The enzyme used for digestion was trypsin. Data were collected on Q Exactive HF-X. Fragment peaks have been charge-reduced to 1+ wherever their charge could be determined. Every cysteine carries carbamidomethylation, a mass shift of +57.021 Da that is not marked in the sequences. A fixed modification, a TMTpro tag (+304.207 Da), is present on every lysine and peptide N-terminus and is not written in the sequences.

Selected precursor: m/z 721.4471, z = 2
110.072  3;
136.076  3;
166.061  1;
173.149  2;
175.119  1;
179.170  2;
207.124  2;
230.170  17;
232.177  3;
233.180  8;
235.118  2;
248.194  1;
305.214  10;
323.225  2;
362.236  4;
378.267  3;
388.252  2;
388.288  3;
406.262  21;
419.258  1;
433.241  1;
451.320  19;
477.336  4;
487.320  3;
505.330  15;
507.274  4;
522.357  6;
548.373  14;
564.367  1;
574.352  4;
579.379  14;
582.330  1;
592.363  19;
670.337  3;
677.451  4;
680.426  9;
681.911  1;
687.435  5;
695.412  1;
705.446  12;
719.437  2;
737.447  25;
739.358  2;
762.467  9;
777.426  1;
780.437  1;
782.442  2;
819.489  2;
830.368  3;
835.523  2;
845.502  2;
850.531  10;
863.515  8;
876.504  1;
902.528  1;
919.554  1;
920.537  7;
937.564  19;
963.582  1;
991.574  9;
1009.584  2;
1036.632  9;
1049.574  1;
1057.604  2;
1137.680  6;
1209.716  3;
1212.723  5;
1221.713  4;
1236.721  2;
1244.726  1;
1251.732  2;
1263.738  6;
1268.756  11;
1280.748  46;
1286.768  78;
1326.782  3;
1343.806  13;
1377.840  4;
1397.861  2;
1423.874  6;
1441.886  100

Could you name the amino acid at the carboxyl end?
Lysine, symbol K.

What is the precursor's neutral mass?
1440.880 Da. Working: subtract the proton mass 1.00728 from the m/z, then multiply by 2.

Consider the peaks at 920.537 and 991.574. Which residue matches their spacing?
The distance between the peaks is 71.037, which fits the residue mass of alanine (A), 71.037.

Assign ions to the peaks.
y1 = 451.320; y2 = 522.357; y3 = 579.379; y4 = 680.426; y5 = 737.447; y6 = 850.531; y7 = 937.564; y8 = 1036.632; b1 = 406.262; b2 = 505.330; b3 = 592.363; b4 = 705.446; b5 = 762.467; b6 = 863.515; b7 = 920.537; b8 = 991.574; y5-H2O = 719.437; y7-H2O = 919.554; b2-H2O = 487.320; b3-H2O = 574.352; b4-H2O = 687.435; b6-H2O = 845.502; b7-H2O = 902.528; a1 = 378.267; a2 = 477.336; a3 = 564.367; a4 = 677.451; a6 = 835.523; a8 = 963.582; precursor = 1441.886; tag ion = 305.214

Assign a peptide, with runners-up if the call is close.
TVSLGTGAK
Estimated probability: 99%
Also possible: none

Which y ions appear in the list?
y1, y2, y3, y4, y5, y6, y7 and y8.

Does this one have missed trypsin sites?
No missed sites.

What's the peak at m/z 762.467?
m/z 762.467 corresponds to b5, i.e. the first 5 residues (TVSLG), charge 1+.

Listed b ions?
b1, b2, b3, b4, b5, b6, b7 and b8.